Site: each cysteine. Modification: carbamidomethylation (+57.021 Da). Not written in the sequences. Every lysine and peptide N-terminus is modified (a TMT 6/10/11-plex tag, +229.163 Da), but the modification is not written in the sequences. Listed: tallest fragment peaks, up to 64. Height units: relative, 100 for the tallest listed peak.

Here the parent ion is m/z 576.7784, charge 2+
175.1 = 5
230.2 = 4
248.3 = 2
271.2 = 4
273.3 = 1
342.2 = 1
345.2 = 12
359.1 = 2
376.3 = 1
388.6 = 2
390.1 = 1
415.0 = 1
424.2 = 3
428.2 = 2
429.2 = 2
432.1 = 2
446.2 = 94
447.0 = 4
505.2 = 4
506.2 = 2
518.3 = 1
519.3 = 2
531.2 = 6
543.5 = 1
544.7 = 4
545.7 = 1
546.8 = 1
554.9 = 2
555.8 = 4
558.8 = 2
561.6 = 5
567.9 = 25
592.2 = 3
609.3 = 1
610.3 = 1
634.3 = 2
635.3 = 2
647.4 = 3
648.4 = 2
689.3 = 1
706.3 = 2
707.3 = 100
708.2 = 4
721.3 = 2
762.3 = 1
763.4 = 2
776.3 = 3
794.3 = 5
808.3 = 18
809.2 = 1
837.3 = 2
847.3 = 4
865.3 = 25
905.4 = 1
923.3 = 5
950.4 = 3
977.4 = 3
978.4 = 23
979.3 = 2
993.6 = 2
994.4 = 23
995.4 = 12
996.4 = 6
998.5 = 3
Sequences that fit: {"DSCDSALR": "high, 99%"}
Modifications: only the fixed ones
Elemental formula: C42[13C]4H78N13[15N]O18S
Calculated monoisotopic mass: 1151.5444 Da
Precursor error: -1.8 ppm
Explained intensity: 71%
Cleavages seen: 7 of 7
Matched peaks: 175.1 -> y1+, 271.2 -> y2-NH3+, 345.2 -> b1+, 428.2 -> y4-H2O+, 432.1 -> b2+, 446.2 -> y4+, 567.9 -> p-H2O++, 592.2 -> b3+, 707.3 -> b4+, 708.2 -> b4+ iso1, 721.3 -> y6+, 776.3 -> b5-H2O+, 794.3 -> b5+, 808.3 -> y7+, 809.2 -> y7+ iso1, 847.3 -> b6-H2O+, 865.3 -> b6+, 978.4 -> b7+, 979.3 -> b7+ iso1

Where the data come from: Source organism: Rattus norvegicus. Digestion: trypsin. Run on Orbitrap Fusion Lumos, fragmented with CID. Fragment tolerance: 0.5 m/z.